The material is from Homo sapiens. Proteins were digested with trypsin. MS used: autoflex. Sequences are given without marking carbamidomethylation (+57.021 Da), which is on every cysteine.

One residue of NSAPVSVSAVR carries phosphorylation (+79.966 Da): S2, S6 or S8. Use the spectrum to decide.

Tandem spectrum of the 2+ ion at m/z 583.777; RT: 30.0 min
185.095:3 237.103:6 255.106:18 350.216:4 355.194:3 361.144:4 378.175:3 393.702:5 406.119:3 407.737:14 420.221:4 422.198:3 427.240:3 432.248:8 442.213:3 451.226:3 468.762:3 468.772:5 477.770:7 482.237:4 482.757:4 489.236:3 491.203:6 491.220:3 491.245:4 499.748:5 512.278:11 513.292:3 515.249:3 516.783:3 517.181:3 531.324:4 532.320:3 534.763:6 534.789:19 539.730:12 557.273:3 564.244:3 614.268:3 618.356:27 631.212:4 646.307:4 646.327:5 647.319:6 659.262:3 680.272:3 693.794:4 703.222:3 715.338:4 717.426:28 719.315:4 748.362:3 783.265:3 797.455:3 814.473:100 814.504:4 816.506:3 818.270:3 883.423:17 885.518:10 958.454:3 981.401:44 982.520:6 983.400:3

The site turns out to be S2: NS[Phospho]APVSVSAVR. Fits S2, not S6: y6 at 618.356, y7 at 717.426 and y8 at 814.473. Fits S2, not S8: y6 at 618.356, y7 at 717.426 and y8 at 814.473.

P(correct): 99%
Ions assigned: 432.25 y4, 531.32 y5, 618.36 y6, 717.43 y7, 814.47 y8, 407.74 y8 2+, 885.52 y9, 350.22 y7-H2O 2+, 797.46 y8-NH3, 477.77 y10-H3PO4 2+, 255.11 b3-H3PO4, 451.23 b5-H3PO4, 534.79 p-H3PO4 2+